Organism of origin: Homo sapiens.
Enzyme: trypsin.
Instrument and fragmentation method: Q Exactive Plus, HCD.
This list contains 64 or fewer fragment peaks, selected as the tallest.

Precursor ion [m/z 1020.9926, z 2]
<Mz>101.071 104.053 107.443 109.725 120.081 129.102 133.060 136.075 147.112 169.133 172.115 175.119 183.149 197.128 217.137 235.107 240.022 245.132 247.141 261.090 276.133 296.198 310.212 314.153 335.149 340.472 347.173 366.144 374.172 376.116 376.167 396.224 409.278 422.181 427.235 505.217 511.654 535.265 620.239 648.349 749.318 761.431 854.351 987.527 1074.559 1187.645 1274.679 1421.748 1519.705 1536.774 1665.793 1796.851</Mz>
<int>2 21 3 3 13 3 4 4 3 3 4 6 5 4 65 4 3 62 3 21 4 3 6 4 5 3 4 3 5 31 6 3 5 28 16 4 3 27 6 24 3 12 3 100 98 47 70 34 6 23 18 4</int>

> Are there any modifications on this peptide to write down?
Yes, namely carbamidomethylation on C16.

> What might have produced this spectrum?
1. MLMEDFSLSPEIILSC[+57.0215]R: 99%

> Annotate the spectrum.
[(104.053, "immonium M"), (120.081, "immonium F"), (175.119, "y1"), (217.137, "a2"), (235.107, "FS internal"), (245.132, "b2"), (261.090, "ME internal"), (335.149, "y2"), (374.172, "LME internal"), (376.116, "MED internal"), (376.167, "b3"), (422.181, "y3"), (505.217, "b4"), (535.265, "y4"), (620.239, "b5"), (648.349, "y5"), (761.431, "y6"), (987.527, "y8"), (1074.559, "y9"), (1187.645, "y10"), (1274.679, "y11"), (1421.748, "y12"), (1536.774, "y13"), (1796.851, "y15")]

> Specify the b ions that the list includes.
b2, b3, b4 and b5.